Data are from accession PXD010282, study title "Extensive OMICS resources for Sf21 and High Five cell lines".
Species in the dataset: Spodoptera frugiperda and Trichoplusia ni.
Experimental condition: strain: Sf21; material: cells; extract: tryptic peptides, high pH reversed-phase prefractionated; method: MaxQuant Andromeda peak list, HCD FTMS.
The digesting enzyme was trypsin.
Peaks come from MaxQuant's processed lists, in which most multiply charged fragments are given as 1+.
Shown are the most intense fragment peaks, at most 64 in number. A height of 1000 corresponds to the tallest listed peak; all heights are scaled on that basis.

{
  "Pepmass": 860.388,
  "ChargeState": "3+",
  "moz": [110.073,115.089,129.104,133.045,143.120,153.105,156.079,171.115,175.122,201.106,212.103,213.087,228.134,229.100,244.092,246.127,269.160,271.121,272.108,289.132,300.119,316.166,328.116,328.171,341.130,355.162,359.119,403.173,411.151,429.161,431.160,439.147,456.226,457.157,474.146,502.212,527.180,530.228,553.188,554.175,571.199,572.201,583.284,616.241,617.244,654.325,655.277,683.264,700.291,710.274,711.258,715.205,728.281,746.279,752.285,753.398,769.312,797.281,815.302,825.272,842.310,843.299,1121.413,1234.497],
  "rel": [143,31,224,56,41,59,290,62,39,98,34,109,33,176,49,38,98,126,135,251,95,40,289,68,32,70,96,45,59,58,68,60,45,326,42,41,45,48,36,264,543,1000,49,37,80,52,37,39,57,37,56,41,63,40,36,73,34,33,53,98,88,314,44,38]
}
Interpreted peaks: y1 = 156.079, imm. H = 110.073, y2 = 269.160, b3 = 300.119, y8 = 753.398, b4 = 431.160, y7 = 654.325, y6 = 583.284, b5 = 530.228
Ranking:
1. SDPMVQC(cam)INEESGEHIVAGAGELH (good, 90%)
Modified residues: carbamidomethylation on C7
Chemical formula: C106H167N31O40S2
Calculated monoisotopic mass: 2578.1428 Da
Explained intensity: 13%
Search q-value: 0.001
Observed mass: 2578.142 Da